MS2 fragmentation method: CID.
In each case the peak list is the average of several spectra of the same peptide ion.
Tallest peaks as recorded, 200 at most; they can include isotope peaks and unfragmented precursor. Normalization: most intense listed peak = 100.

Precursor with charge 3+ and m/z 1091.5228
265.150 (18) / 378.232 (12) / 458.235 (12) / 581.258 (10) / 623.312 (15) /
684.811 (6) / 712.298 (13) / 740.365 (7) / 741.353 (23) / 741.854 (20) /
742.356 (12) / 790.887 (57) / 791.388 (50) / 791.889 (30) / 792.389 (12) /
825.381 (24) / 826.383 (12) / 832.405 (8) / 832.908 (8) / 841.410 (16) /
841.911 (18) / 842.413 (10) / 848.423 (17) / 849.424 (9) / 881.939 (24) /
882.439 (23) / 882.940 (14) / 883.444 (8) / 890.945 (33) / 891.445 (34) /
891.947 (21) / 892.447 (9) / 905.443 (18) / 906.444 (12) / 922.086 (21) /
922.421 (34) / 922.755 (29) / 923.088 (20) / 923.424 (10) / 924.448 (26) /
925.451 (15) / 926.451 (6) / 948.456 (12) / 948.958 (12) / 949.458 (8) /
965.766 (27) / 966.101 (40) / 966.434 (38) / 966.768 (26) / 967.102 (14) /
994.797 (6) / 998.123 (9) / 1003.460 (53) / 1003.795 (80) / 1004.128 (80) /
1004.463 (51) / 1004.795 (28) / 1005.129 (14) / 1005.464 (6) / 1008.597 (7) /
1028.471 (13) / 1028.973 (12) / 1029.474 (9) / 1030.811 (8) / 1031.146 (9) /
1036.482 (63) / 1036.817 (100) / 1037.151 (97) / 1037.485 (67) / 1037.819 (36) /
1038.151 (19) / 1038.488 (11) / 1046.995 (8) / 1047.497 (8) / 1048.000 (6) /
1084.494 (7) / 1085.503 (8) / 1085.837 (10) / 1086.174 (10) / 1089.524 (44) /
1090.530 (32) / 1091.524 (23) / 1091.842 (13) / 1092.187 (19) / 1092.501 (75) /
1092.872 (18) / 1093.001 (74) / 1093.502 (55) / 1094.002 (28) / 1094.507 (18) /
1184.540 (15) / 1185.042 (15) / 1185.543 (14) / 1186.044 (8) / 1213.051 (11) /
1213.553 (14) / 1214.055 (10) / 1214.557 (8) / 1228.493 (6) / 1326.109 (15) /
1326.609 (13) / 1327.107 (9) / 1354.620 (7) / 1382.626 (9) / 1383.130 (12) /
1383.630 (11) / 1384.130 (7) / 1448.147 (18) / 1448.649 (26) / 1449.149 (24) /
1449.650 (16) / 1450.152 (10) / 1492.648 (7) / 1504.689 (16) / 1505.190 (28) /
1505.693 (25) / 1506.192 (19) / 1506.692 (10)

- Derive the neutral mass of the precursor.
  It comes to 3271.547 Da, via (m/z − 1.00728) × 3.

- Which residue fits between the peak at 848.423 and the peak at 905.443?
  The step is 57.020; glycine (G) has residue mass 57.021 and matches it.

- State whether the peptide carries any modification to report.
  Yes, list carbamidomethylation on C9 and carbamidomethylation on C18.

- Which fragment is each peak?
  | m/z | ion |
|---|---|
| 265.150 | y2 +VF |
| 378.232 | y3 +L |
| 623.312 | y6 +GGM |
| 848.423 | y8 +PQ |
| 905.443 | y9 +G |
| 1089.524 | y11 +PS |
| 1492.648 | y14 +DC(+57.02)Q |
| 1085.503 | y20^2+ |
| 684.811 | b12^2+ |
| 741.353 | b13^2+ +I |
| 790.887 | b14^2+ +V |
| 841.410 | b15^2+ +T |
| 890.945 | b16^2+ +V |
| 948.456 | b17^2+ +D |
| 1028.471 | b18^2+ +C(+57.02) |
| 1184.540 | b21^2+ +QPS |
| 1213.051 | b22^2+ +G |
| 1382.626 | b26^2+ |
| 1448.147 | b27^2+ +M |
| 1504.689 | b28^2+ +L |
| 832.405 | b15-18^2+ |
| 881.939 | b16-18^2+ |
| 741.854 | b13^2+ iso1 |
| 742.356 | b13^2+ iso2 |
| 791.388 | b14^2+ iso1 |
| 791.889 | b14^2+ iso2 |
| 792.389 | b14^2+ iso3 |
| 832.908 | b15-18^2+ iso1 |
| 841.911 | b15^2+ iso1 |
| 842.413 | b15^2+ iso2 |
| 849.424 | y8 iso1 |
| 882.439 | b16-18^2+ iso1 |
| 882.940 | b16-18^2+ iso2 |
| 883.444 | b16-18^2+ iso3 |
| 891.445 | b16^2+ iso1 |
| 891.947 | b16^2+ iso2 |
| 892.447 | b16^2+ iso3 |
| 906.444 | y9 iso1 |
| 948.958 | b17^2+ iso1 |
| 949.458 | b17^2+ iso2 |
| 1028.973 | b18^2+ iso1 |
| 1029.474 | b18^2+ iso2 |
| 1090.530 | y11 iso1 |
| 1091.524 | y11 iso2 |
| 1185.042 | b21^2+ iso1 |
| 1185.543 | b21^2+ iso2 |
| 1186.044 | b21^2+ iso3 |
| 1213.553 | b22^2+ iso1 |
| 1214.055 | b22^2+ iso2 |
| 1214.557 | b22^2+ iso3 |
| 1383.130 | b26^2+ iso1 |
| 1383.630 | b26^2+ iso2 |
| 1384.130 | b26^2+ iso3 |
| 1448.649 | b27^2+ iso1 |
| 1449.149 | b27^2+ iso2 |
| 1449.650 | b27^2+ iso3 |
| 1505.190 | b28^2+ iso1 |
| 1505.693 | b28^2+ iso2 |
| 1506.192 | b28^2+ iso3 |

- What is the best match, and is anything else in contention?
  LGSLPFQAC(+57.02)EHQIVTVDC(+57.02)QPSGPQGGMLVF (99%)

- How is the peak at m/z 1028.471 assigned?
  Identity of m/z 1028.471: b18^2+ - the first 18 residues (LGSLPFQACEHQIVTVDC), charge 2+.